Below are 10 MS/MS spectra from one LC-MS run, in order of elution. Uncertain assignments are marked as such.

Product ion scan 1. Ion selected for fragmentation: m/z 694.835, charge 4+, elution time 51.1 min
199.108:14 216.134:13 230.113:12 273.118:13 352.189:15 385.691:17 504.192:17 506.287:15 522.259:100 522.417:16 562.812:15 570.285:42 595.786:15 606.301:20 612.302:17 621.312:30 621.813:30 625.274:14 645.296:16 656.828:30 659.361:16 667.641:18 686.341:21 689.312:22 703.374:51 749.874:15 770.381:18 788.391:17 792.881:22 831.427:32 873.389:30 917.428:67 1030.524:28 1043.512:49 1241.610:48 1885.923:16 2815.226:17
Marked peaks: {"int. PT": 199.11, "int. SK": 216.13, "int. TQ": 230.11, "int. SGQ": 273.12, "y6++": 352.19, "b8-H2O++": 385.69, "y9++": 522.26, "b6-NH3+": 570.29, "b11++": 595.79, "y11-H2O++": 612.30, "y11++": 621.31, "y11++ M+1": 621.81, "y12++": 656.83, "y6-NH3+": 686.34, "y6+": 703.37, "b8-H2O+": 770.38, "b8+": 788.39, "y15++": 792.88, "y7+": 831.43, "b9+": 917.43, "b10+": 1030.52, "y9+": 1043.51, "y11+": 1241.61}
Candidates, best first:
* KGATTQNSEIC[+57.0215]SGQAPTPDQPDTSKR isolated at M+2	highly likely, 90%
Formula: C111H184N36O45S | Explained intensity: 74% | Bonds covered: 9 of 25 | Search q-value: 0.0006 | Residues whose order the peaks leave open: K1-S8, S12-Q14, P16-T17, P18-D19, P21-R26

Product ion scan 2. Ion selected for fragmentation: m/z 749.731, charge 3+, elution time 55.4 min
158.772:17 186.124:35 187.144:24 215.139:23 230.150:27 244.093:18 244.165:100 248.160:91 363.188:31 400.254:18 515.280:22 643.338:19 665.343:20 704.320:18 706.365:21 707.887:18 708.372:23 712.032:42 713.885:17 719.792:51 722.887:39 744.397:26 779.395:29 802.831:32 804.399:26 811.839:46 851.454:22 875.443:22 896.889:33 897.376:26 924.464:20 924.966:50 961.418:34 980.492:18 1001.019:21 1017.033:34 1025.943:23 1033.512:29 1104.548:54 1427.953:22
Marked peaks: {"int. GK": 186.12, "a2+": 187.14, "b2+": 215.14, "y2-H2O+": 230.15, "int. N[+0.9840]Q": 244.09, "a3+": 244.17, "y2+": 248.16, "y3+": 363.19, "b4+": 400.25, "b5+": 515.28, "b6+": 643.34, "b13++": 665.34, "y21+++": 712.03, "y18++": 924.46, "y20++": 1017.03, "y10+": 1033.51, "y11+": 1104.55}
Candidates, best first:
* ITGKN[+0.9840]QVTATKADGGTQVIDTK	highly likely, 85%
* another sequence or form	less likely, 15%
Formula: C94H163N27O36 | Explained intensity: 49% | Bonds covered: 10 of 21 | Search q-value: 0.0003 | Residues whose order the peaks leave open: G3-K4, V7-K11, G14-I19, T21-K22

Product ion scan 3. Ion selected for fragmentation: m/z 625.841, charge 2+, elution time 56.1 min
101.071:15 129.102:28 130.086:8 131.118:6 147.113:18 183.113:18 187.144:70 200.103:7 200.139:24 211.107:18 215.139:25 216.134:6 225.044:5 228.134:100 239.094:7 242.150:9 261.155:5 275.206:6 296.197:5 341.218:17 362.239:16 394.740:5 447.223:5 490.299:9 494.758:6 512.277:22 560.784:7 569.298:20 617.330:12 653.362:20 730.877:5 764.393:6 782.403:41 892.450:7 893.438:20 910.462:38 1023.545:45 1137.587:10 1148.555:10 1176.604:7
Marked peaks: {"Imm-Q": 101.07, "y1-H2O+": 129.10, "y1-NH3+": 130.09, "y1+": 147.11, "a2+": 200.14, "b2-NH3+": 211.11, "int. SK": 216.13, "b2+": 228.13, "int. LQ": 242.15, "y2+": 275.21, "b3+": 341.22, "y3+": 362.24, "y7-NH3++": 447.22, "y4+": 490.30, "y8++": 512.28, "y9-NH3++": 560.78, "y9++": 569.30, "prec-NH3++": 617.33, "y5+": 653.36, "y6-H2O+": 764.39, "y6+": 782.40, "y7-H2O+": 892.45, "y7-NH3+": 893.44, "y7+": 910.46, "y8+": 1023.55, "y9+": 1137.59}
Candidates, best first:
* LNLQEYQSKK	almost certain, 99%
Formula: C55H91N15O18 | Explained intensity: 74% | Bonds covered: 9 of 9 | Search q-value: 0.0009 | Residues whose order the peaks leave open: none

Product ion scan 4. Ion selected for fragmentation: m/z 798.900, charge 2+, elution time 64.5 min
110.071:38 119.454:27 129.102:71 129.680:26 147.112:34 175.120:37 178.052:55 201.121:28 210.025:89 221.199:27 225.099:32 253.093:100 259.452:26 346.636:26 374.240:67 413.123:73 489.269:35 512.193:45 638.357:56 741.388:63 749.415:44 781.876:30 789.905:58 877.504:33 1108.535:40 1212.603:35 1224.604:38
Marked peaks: {"Imm-H": 110.07, "y1-H2O+": 129.10, "y1+": 147.11, "a2+": 225.10, "b2+": 253.09, "y3+": 374.24, "b3+": 413.12, "y4+": 489.27, "b4+": 512.19, "y12++": 741.39, "y6+": 749.42, "b9+": 1108.54}
Candidates, best first:
* DHC[+57.0215]VAHKLFN[+0.9840]NLK	almost certain, 98%
Formula: C70H109N21O20S | Explained intensity: 52% | Bonds covered: 8 of 12 | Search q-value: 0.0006 | Residues whose order the peaks leave open: A5-K7, L8-F9, N11-L12

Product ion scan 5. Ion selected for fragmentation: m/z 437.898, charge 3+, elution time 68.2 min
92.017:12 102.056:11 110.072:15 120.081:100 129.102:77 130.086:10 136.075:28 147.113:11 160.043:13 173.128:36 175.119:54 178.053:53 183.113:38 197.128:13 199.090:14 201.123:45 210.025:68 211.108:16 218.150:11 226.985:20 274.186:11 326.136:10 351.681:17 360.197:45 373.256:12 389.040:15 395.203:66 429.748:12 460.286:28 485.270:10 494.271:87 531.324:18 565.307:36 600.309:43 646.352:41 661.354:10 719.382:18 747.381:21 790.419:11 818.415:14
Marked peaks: {"Imm-F": 120.08, "Imm-Y": 136.08, "y1+": 175.12, "b2-H2O+": 197.13, "y3+": 395.20, "y4+": 494.27, "y5+": 565.31, "b5+": 600.31, "a6+": 719.38, "b6+": 747.38, "a7+": 790.42, "b7+": 818.42}
Candidates, best first:
* LTRNN[+0.9840]FAVGYR	about even, 60%
* LTRN[+0.9840]NFAVGYR	about even, 40%

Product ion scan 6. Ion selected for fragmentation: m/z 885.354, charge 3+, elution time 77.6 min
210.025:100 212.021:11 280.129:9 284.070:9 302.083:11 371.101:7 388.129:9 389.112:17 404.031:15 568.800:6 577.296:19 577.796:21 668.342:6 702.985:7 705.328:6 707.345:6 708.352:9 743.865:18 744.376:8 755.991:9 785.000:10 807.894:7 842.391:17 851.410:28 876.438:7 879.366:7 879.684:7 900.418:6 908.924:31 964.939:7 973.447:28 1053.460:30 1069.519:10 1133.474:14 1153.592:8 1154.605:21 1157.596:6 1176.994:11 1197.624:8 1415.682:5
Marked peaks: no ion series assigned
Candidates, best first: no reliable match

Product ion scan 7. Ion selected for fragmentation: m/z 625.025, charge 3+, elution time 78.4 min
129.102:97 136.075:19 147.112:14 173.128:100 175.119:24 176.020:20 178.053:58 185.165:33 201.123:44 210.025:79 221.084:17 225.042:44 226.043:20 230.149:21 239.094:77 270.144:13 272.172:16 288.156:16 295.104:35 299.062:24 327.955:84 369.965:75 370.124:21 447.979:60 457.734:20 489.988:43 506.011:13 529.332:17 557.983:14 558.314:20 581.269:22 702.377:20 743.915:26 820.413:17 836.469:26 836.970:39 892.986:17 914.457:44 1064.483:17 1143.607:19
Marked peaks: {"a2+": 173.13, "y1+": 175.12, "b2+": 201.12, "b3-H2O+": 270.14, "b3+": 288.16, "y8++": 457.73, "y15+++": 557.98, "y15+++ M+1": 558.31, "y6+": 702.38, "y15++": 836.47, "y15++ M+1": 836.97, "y8+": 914.46, "y10+": 1143.61}
Candidates, best first:
* SISVTKITKPDGIVEER isolated at M+1	more likely than not, 75%
* another sequence or form	less likely, 25%

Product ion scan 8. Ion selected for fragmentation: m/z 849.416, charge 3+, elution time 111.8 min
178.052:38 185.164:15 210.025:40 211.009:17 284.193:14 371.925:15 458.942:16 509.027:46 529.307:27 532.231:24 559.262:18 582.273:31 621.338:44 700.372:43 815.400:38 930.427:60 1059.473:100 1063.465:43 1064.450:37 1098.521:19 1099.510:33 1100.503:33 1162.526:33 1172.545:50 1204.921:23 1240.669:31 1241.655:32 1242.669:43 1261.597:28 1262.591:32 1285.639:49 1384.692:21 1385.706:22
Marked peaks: {"y5+": 529.31, "b9++": 532.23, "y7+": 700.37, "y8+": 815.40, "y9+": 930.43, "y10+": 1059.47, "b9+": 1063.47, "b20-H2O++": 1098.52, "b10+": 1162.53, "y11+": 1172.55, "b11+": 1261.60, "b11+ M+1": 1262.59, "y12+": 1285.64, "y13+": 1384.69, "y13+ M+1": 1385.71}
Candidates, best first:
* MTPRFDSNNVVLIEDN[+0.9840]GNPVGTR	highly likely, 90%
Formula: C107H172N32O38S | Explained intensity: 53% | Bonds covered: 9 of 22 | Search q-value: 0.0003 | Residues whose order the peaks leave open: M1-N9, G17-N18, P19-R23

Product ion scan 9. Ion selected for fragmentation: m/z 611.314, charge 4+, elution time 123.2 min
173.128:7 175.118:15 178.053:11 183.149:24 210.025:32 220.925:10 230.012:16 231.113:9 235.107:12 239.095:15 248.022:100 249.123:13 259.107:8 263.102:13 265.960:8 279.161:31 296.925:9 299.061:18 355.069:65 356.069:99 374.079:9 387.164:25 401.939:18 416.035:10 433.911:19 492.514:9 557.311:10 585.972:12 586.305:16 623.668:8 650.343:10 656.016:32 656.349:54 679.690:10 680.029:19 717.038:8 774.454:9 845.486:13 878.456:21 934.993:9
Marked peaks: {"y1+": 175.12, "a2+": 249.12, "b2-H2O+": 259.11, "y4++": 279.16, "b3-H2O+": 387.16, "y4+": 557.31, "y15+++": 585.97, "y15+++ M+1": 586.31, "y16+++": 623.67, "y17+++": 656.02, "y17+++ M+1": 656.35, "y18+++": 679.69, "y18+++ M+1": 680.03, "y15++": 878.46, "y16++": 934.99}
Candidates, best first:
* EFQAPIGSEEGLRLLEDPERR isolated at M+1	more likely than not, 80%
* another sequence or form	less likely, 20%

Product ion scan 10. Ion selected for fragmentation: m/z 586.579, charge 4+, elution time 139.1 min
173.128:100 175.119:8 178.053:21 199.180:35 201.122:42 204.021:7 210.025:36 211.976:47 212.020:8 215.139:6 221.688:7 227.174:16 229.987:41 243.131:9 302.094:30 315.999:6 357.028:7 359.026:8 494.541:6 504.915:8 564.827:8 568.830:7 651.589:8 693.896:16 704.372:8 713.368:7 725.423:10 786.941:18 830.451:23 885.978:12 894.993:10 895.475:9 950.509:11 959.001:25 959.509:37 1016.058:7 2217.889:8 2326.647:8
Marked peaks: {"a2+": 173.13, "y1+": 175.12, "b2+": 201.12, "b16++": 895.48, "y16++": 950.51, "b17++": 959.51, "b18++": 1016.06}
Candidates, best first:
* ISEIQMTAPLKLTYAEKLHR isolated at M+1	less likely, 35%
* TVIIEQSWGSPKVTKDGVTVAK	less likely, 25%
* another sequence or form	about even, 40%

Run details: Species in the dataset: Homo sapiens and Mus musculus. The proteins were cleaved with trypsin. What were the spectra measured on? Q Exactive.